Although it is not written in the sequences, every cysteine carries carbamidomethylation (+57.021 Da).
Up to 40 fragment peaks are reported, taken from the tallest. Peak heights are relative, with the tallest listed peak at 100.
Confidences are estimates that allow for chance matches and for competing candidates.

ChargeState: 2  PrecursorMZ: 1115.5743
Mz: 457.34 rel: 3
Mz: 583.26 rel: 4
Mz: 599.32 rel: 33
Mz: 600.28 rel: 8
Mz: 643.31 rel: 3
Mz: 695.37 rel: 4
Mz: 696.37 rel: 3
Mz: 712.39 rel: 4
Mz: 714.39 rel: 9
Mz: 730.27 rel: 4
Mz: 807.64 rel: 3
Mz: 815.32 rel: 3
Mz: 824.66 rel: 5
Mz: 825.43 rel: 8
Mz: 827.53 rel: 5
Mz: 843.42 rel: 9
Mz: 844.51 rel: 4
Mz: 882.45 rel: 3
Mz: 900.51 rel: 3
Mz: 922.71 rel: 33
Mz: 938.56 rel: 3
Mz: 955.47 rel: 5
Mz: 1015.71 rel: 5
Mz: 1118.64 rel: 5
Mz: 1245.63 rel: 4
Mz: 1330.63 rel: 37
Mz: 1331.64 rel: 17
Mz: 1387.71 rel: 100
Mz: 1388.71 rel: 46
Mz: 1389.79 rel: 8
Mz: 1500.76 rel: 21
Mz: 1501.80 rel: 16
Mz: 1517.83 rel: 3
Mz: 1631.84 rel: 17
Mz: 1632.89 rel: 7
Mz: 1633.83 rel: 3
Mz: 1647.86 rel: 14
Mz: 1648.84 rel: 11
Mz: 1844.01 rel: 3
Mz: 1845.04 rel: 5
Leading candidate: SLGEPVFLGPDYQLDPVLDR
How sure: 0.99
Runners-up: none in contention
Intensity explained: 91% | Cleavages seen: 11 of 19 | Precursor neutral mass: 2229.134 Da | Specificity: one end was not made by the enzyme | Order not shown by the fragments: S1-L2, G3-E4, P5-V6, P10-D11, P16-R20
Peaks accounted for:
Mz: 457.34 rel: 3 id: unknown
Mz: 583.26 rel: 4 id: b6+
Mz: 599.32 rel: 33 id: y5+
Mz: 600.28 rel: 8 id: y5+ isotope
Mz: 643.31 rel: 3 id: unknown
Mz: 695.37 rel: 4 id: unknown
Mz: 696.37 rel: 3 id: unknown
Mz: 712.39 rel: 4 id: b7-H2O+
Mz: 714.39 rel: 9 id: y6+
Mz: 730.27 rel: 4 id: b7+
Mz: 807.64 rel: 3 id: unknown
Mz: 815.32 rel: 3 id: unknown
Mz: 824.66 rel: 5 id: y14++
Mz: 825.43 rel: 8 id: b8-H2O+
Mz: 827.53 rel: 5 id: y7+
Mz: 843.42 rel: 9 id: b8+
Mz: 844.51 rel: 4 id: b8+ isotope
Mz: 882.45 rel: 3 id: b9-H2O+
Mz: 900.51 rel: 3 id: b9+
Mz: 922.71 rel: 33 id: y16++
Mz: 938.56 rel: 3 id: y8-NH3+
Mz: 955.47 rel: 5 id: y8+
Mz: 1015.71 rel: 5 id: y18++
Mz: 1118.64 rel: 5 id: y9+
Mz: 1245.63 rel: 4 id: unknown
Mz: 1330.63 rel: 37 id: y11+
Mz: 1331.64 rel: 17 id: y11+ isotope
Mz: 1387.71 rel: 100 id: y12+
Mz: 1388.71 rel: 46 id: y12+ isotope
Mz: 1389.79 rel: 8 id: unknown
Mz: 1500.76 rel: 21 id: y13+
Mz: 1501.80 rel: 16 id: y13+ isotope
Mz: 1517.83 rel: 3 id: unknown
Mz: 1631.84 rel: 17 id: b15+
Mz: 1632.89 rel: 7 id: b15+ isotope
Mz: 1633.83 rel: 3 id: unknown
Mz: 1647.86 rel: 14 id: y14+
Mz: 1648.84 rel: 11 id: y14+ isotope
Mz: 1844.01 rel: 3 id: y16+
Mz: 1845.04 rel: 5 id: unknown

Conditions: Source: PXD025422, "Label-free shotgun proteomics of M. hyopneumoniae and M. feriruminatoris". The study covers Mesomycoplasma hyopneumoniae 232 and Mycoplasma feriruminatoris. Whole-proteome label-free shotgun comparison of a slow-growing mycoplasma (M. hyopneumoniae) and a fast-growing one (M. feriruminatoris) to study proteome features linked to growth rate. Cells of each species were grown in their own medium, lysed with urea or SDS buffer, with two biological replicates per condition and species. Sample details: strain: 232; material: cells; medium: Hayflick medium without glucose with 0.5% sodium pyruvate; time: 48 h growth. The proteins had been digested by trypsin. Fragmentation: CID; instrument: LTQ Orbitrap Velos. Low-resolution MS/MS; allow 0.5 m/z on fragment masses.